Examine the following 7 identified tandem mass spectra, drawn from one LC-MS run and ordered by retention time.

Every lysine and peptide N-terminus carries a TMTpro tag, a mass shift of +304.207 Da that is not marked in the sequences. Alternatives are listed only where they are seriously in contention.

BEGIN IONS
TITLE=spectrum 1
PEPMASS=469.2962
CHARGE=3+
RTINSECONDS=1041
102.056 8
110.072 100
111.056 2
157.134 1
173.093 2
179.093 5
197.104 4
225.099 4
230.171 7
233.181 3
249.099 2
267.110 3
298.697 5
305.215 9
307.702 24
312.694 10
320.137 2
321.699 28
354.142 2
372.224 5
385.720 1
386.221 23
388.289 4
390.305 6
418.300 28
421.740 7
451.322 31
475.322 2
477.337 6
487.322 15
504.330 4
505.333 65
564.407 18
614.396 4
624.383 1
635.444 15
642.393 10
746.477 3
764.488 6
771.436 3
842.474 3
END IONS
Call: LSHEALK - secure
Chemical formula: C51[13C]14H110N12[15N]4O17 | Precursor mass error: +5.8 ppm | Share of listed intensity explained: 86% | Neutral mass: 1404.867 Da
Marked peaks: immonium E at 102.056; immonium H at 110.072; int(SH-CO) at 197.104; int(SH) at 225.099; int(HE-H2O) at 249.099; int(HE) at 267.110; intact tag at 305.215; b3-H2O 2+ at 312.694; b3 2+ at 321.699; int(SHE) at 354.142; b4 2+ at 386.221; a1 at 390.305; b1 at 418.300; b5 2+ at 421.740; y1 at 451.322; a2 at 477.337; b2-H2O at 487.322; b2 at 505.333; y2 at 564.407; a3 at 614.396; b3-H2O at 624.383; y3 at 635.444; b3 at 642.393; y4-H2O at 746.477; y4 at 764.488; b4 at 771.436; b5 at 842.474

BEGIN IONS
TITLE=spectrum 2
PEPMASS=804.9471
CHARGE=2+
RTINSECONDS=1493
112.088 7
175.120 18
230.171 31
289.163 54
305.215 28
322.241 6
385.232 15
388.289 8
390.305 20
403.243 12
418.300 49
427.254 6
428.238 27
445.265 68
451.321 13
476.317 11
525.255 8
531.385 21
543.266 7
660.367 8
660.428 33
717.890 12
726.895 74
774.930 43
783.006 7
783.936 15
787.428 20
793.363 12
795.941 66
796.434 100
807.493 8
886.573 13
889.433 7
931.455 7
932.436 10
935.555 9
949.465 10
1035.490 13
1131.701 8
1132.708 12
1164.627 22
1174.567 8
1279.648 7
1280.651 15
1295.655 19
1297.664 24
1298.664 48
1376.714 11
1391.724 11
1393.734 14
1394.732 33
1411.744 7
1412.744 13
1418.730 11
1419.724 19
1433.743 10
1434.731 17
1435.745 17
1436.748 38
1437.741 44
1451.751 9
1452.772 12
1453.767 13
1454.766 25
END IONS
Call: LLEFQNDRGGR - secure
Chemical formula: C63[13C]7H114N20[15N]2O21 | Precursor mass error: +5.7 ppm | Share of listed intensity explained: 44% | Neutral mass: 1607.880 Da
Marked peaks: immonium R-NH3 at 112.088; y1 at 175.120; y3 at 289.163; intact tag at 305.215; a1 at 390.305; b1 at 418.300; y4-H2O at 427.254; y4-NH3 at 428.238; y4 at 445.265; b2 at 531.385; y5-NH3 at 543.266; b3 at 660.428; b10 2+ at 717.890; prec-H2O 2+ at 795.941; prec-NH3 2+ at 796.434; b4 at 807.493; y8-H2O at 931.455; y8-NH3 at 932.436; b5 at 935.555; y8 at 949.465; b7 at 1164.627; y10-NH3 at 1174.567

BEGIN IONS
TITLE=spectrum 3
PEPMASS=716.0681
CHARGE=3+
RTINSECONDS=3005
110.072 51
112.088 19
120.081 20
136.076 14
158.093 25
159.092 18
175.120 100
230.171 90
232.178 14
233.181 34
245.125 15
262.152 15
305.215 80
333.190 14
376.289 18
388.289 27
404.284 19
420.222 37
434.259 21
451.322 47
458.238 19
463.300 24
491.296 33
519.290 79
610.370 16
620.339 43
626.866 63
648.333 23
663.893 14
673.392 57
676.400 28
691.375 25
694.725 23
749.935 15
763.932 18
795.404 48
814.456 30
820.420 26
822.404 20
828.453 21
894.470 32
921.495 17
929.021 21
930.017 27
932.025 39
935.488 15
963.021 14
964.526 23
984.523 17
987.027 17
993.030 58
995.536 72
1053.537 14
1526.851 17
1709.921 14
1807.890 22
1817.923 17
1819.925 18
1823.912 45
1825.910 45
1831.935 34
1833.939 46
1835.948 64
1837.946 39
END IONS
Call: WEAEKVFEVSASR - secure
Chemical formula: C85[13C]14H154N20[15N]4O28 | Precursor mass error: +5.1 ppm | Share of listed intensity explained: 43% | Neutral mass: 2145.182 Da
Marked peaks: immonium R-NH3 at 112.088; immonium F at 120.081; y1-NH3 at 158.093; immonium W at 159.092; y1 at 175.120; y2-NH3 at 245.125; y2 at 262.152; intact tag at 305.215; y3 at 333.190; y4 at 420.222; a1 at 463.300; b1 at 491.296; y5 at 519.290; b2 at 620.339; b5 2+ at 626.866; y6 at 648.333; y9 2+ at 663.893; b6 2+ at 676.400; b3 at 691.375; b7 2+ at 749.935; y11 2+ at 763.932; y7 at 795.404; b8 2+ at 814.456; b4 at 820.420; y12 2+ at 828.453; y8 at 894.470; y11 at 1526.851

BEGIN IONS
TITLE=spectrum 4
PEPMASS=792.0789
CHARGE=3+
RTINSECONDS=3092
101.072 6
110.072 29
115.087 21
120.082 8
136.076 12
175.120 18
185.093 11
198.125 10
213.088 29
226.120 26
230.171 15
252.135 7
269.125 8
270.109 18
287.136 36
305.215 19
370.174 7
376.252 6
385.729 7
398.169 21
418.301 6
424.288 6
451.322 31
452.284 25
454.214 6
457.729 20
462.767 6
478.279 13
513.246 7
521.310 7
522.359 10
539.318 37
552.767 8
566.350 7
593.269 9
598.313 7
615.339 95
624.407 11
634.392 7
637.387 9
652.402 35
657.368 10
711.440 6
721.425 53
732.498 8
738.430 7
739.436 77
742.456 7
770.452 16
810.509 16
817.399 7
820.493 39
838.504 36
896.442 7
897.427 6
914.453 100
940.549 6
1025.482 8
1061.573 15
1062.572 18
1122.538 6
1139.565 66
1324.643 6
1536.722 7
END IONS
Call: FSISVPDGQPQPSDHGVFR - secure
Chemical formula: C100[13C]7H161N27[15N]2O32 | Precursor mass error: +4.7 ppm | Share of listed intensity explained: 76% | Neutral mass: 2373.215 Da
Marked peaks: immonium Q at 101.072; immonium H at 110.072; immonium F at 120.082; y1 at 175.120; int(PS) at 185.093; int(QP-CO) at 198.125; int(PD) at 213.088; int(QP) at 226.120; int(PDG) at 270.109; intact tag at 305.215; int(PDGQ) at 398.169; a1 at 424.288; b1 at 452.284; y8 2+ at 457.729; y4 at 478.279; y9-NH3 2+ at 513.246; b2-H2O at 521.310; b2 at 539.318; int(PSDHGV) at 593.269; y5-NH3 at 598.313; y5 at 615.339; a3 at 624.407; b3-H2O at 634.392; b3 at 652.402; a4 at 711.440; b4-H2O at 721.425; b4 at 739.436; a5 at 810.509; y7 at 817.399; b5-H2O at 820.493; b5 at 838.504; y8-H2O at 896.442; y8-NH3 at 897.427; y8 at 914.453; y9-NH3 at 1025.482; y10-NH3 at 1122.538; y10 at 1139.565; y12 at 1324.643; y14 at 1536.722

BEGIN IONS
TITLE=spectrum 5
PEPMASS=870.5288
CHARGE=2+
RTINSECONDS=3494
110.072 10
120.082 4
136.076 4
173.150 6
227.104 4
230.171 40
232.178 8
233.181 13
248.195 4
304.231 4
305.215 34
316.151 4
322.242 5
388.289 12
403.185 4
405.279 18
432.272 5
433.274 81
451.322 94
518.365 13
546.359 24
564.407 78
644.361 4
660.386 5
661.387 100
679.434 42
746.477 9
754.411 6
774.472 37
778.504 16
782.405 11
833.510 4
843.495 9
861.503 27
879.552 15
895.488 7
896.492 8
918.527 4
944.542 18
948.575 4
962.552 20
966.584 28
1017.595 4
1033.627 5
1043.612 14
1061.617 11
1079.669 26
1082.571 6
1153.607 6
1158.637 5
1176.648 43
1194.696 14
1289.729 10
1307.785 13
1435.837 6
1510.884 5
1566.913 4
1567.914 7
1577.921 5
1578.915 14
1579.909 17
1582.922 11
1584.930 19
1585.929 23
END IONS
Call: QIDLSTVDLK - secure
Chemical formula: C65[13C]14H136N14[15N]4O24 | Precursor mass error: +6.0 ppm | Share of listed intensity explained: 74% | Neutral mass: 1739.043 Da
Marked peaks: intact tag at 305.215; int(DLS) at 316.151; int(STVD) at 403.185; a1 at 405.279; b1 at 433.274; y1 at 451.322; a2 at 518.365; b2 at 546.359; y2 at 564.407; b3-NH3 at 644.361; b3 at 661.387; y3 at 679.434; a4 at 746.477; b4 at 774.472; y4 at 778.504; a5 at 833.510; b5-H2O at 843.495; b5 at 861.503; y5 at 879.552; b6-H2O at 944.542; y6-H2O at 948.575; b6 at 962.552; y6 at 966.584; a7 at 1033.627; b7-H2O at 1043.612; b7 at 1061.617; y7 at 1079.669; b8-H2O at 1158.637; b8 at 1176.648; y8 at 1194.696; b9 at 1289.729; y9 at 1307.785

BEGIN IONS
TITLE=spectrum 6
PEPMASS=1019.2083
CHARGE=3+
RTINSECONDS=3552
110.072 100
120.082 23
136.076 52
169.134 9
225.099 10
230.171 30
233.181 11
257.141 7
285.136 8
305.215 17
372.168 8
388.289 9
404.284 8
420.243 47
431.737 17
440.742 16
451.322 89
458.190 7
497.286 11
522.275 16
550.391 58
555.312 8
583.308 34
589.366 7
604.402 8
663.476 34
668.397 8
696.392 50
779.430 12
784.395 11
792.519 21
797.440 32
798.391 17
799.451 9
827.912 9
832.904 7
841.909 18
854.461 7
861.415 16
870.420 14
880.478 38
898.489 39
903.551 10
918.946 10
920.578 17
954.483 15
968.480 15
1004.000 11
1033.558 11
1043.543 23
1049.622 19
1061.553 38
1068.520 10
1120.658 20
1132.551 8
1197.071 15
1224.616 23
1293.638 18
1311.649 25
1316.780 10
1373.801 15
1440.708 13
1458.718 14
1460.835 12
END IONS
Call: DYLTTYYSFHSGPVAEQEIVK - secure
Chemical formula: C129[13C]14H213N27[15N]4O42 | Precursor mass error: +6.4 ppm | Share of listed intensity explained: 86% | Neutral mass: 3054.603 Da
Marked peaks: immonium H at 110.072; immonium F at 120.082; immonium Y at 136.076; int(HS) at 225.099; int(FH-CO) at 257.141; int(FH) at 285.136; intact tag at 305.215; int(SFH) at 372.168; b1 at 420.243; y1 at 451.322; int(AEQE) at 458.190; y2 at 550.391; a2 at 555.312; b2 at 583.308; y3 at 663.476; a3 at 668.397; b3 at 696.392; b4-H2O at 779.430; y4 at 792.519; b4 at 797.440; b10 2+ at 798.391; y12 2+ at 799.451; b11-H2O 2+ at 832.904; b11 2+ at 841.909; b12-H2O 2+ at 861.415; b12 2+ at 870.420; b5-H2O at 880.478; b5 at 898.489; y5-NH3 at 903.551; b13 2+ at 918.946; y5 at 920.578; b14 2+ at 968.480; b15 2+ at 1004.000; a6 at 1033.558; b6-H2O at 1043.543; y6 at 1049.622; b6 at 1061.553; b16 2+ at 1068.520; y7 at 1120.658; b17 2+ at 1132.551; b18 2+ at 1197.071; b7 at 1224.616; b8-H2O at 1293.638; b8 at 1311.649; y9 at 1316.780; y10 at 1373.801; b9-H2O at 1440.708; b9 at 1458.718; y11 at 1460.835

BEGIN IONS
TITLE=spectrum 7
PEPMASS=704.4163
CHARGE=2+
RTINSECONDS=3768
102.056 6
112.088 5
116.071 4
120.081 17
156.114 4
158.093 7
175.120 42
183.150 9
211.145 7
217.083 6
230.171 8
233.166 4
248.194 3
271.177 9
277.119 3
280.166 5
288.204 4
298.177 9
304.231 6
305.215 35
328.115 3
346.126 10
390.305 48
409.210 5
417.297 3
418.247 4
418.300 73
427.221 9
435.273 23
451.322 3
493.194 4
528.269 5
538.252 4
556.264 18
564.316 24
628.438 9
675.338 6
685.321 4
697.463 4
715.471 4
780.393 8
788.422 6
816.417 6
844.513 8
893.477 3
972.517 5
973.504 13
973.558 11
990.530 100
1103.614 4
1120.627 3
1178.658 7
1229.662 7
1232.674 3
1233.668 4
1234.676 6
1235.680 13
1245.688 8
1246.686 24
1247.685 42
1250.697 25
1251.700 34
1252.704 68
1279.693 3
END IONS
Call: IPLSEEFLR - secure
Chemical formula: C59[13C]7H107N13[15N]2O18 | Precursor mass error: +6.1 ppm | Share of listed intensity explained: 63% | Neutral mass: 1406.818 Da
Marked peaks: immonium E at 102.056; immonium R-NH3 at 112.088; immonium F at 120.081; y1-NH3 at 158.093; y1 at 175.120; int(PL-CO) at 183.150; int(PL) at 211.145; int(SE) at 217.083; y2-NH3 at 271.177; int(EF) at 277.119; int(PLS-H2O) at 280.166; y2 at 288.204; int(PLS) at 298.177; intact tag at 305.215; int(SEE-H2O) at 328.115; int(SEE) at 346.126; a1 at 390.305; y3-NH3 at 418.247; b1 at 418.300; int(PLSE) at 427.221; y3 at 435.273; int(SEEF) at 493.194; int(PLSEE) at 556.264; y4 at 564.316; b3 at 628.438; b4-H2O at 697.463; b4 at 715.471; y6 at 780.393; b5 at 844.513; y7 at 893.477; y8-H2O at 972.517; y8-NH3 at 973.504; b6 at 973.558; y8 at 990.530; b7 at 1120.627

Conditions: The sample comes from Mus musculus. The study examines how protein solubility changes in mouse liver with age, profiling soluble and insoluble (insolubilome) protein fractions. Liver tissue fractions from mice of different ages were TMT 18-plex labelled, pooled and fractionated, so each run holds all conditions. Liver fractions run on short gels, in-gel trypsin digestion, TMT 18-plex labelling, pooled, basic pH reverse-phase offline fractionation, nano C18 acidic LC-MS/MS (90 min) in data-dependent HCD mode. Conditions of this sample: run type: fraction series; material: liver; fraction: 48. The protease here was trypsin. Setup: Orbitrap Exploris 480, HCD.